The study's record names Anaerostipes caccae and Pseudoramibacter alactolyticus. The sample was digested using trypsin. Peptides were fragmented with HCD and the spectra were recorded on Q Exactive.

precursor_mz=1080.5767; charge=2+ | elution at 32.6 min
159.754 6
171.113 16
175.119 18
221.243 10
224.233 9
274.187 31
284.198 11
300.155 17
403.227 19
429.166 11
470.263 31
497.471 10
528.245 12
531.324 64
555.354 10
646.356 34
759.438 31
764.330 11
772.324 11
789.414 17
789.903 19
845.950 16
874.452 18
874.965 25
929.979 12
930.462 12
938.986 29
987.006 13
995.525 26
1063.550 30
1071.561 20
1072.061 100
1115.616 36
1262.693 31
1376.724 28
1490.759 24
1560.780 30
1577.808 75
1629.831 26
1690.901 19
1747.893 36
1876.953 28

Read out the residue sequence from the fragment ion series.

Precursor: m/z 1080.5767; charge: 2+; neutral mass: 2159.139 Da.

Series: y; read from: C-terminus; start: water plus a proton (19.018):
y1 175.119: +156.101 = R
y2 274.187: +99.068 = V
y3 403.227: +129.040 = E
y4 531.324: +128.097 = K
y5 646.356: +115.032 = D
y6 759.438: +113.082 = L/I
y? 1115.616: +356.178 = a gap (residues unknown)
y? 1262.693: +147.077 = F
y? 1376.724: +114.031 = N
y? 1490.759: +114.035 = N
y? 1577.808: +87.049 = S
y? 1690.901: +113.093 = L/I
y? 1876.953: +186.052 = a gap consistent with A + D, or E + G
Gap between the last y ion and the whole peptide (MH+): 283.19 = a gap (residues unknown)

b ladder (N-terminus first), start = proton (1.007):
b2 171.113: +170.106 = a gap consistent with A + V, or G + L/I
b3 284.198: +113.085 = L/I
b? 470.263: +186.065 = a gap consistent with W, or A + D, or E + G
b? 1629.831: +1159.568 = a gap (residues unknown)

Sequence with mass gaps: <gap 170.106>L<gap 186.065>LSNNF<gap 356.178>LDKEVR. L stands for leucine or isoleucine, which have the same mass.

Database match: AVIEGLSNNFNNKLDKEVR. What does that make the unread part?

- AV: calculated 170.106, observed 170.106
- EG: calculated 186.064, observed 186.065
- NNK: calculated 356.181, observed 356.178
Its calculated mass is 2159.133 Da, and the precursor gives 2159.139.

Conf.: 99%
Peaks accounted for: y1 at 175.119 | y2 at 274.187 | y3 at 403.227 | y4 at 531.324 | y5 at 646.356 | y6 at 759.438 | y9 at 1115.616 | y10 at 1262.693 | y11 at 1376.724 | y12 at 1490.759 | y13 at 1577.808 | y13^2 at 789.414 | y14 at 1690.901 | y14^2 at 845.950 | y15 at 1747.893 | y15^2 at 874.452 | y16 at 1876.953 | y16^2 at 938.986 | y17^2 at 995.525 | b2 at 171.113 | b3 at 284.198 | b5 at 470.263 | b15 at 1629.831 | y13-17 at 1560.780 | y16-18^2 at 929.979 | y16-17^2 at 930.462 | y17-17^2 at 987.006 | p-18^2 at 1071.561 | p-17^2 at 1072.061 | int(IEG) at 300.155